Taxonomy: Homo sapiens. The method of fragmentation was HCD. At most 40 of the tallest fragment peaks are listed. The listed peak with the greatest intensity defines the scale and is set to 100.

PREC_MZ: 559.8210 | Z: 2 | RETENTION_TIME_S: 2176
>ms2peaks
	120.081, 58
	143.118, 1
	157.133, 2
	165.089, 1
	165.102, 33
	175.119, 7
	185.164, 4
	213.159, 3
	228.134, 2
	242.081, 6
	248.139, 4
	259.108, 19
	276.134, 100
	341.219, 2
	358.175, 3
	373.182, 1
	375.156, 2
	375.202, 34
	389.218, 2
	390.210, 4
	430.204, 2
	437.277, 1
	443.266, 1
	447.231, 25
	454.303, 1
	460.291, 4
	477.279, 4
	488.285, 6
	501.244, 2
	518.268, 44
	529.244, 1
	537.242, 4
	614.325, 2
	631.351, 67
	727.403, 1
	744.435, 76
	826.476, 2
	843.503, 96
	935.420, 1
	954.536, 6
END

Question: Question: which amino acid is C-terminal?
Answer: R = arginine.

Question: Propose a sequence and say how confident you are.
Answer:
1. FQVILAGSQR (99%)

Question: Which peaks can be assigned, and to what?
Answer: {"120.081": "immonium F", "175.119": "y1+", "185.164": "int. VI-CO", "213.159": "int. VI", "228.134": "int. QV", "248.139": "a2+", "259.108": "b2-NH3+", "276.134": "b2+", "341.219": "int. QVI", "358.175": "b3-NH3+", "373.182": "y3-NH3+", "375.202": "b3+", "390.210": "y3+", "430.204": "y4-NH3+", "447.231": "y4+", "454.303": "int. QVIL", "460.291": "a4+", "477.279": "y9-H2O++", "488.285": "b4+", "501.244": "y5-NH3+", "518.268": "y5+", "614.325": "y6-NH3+", "631.351": "y6+", "727.403": "y7-NH3+", "744.435": "y7+", "826.476": "y8-NH3+", "843.503": "y8+", "954.536": "y9-NH3+"}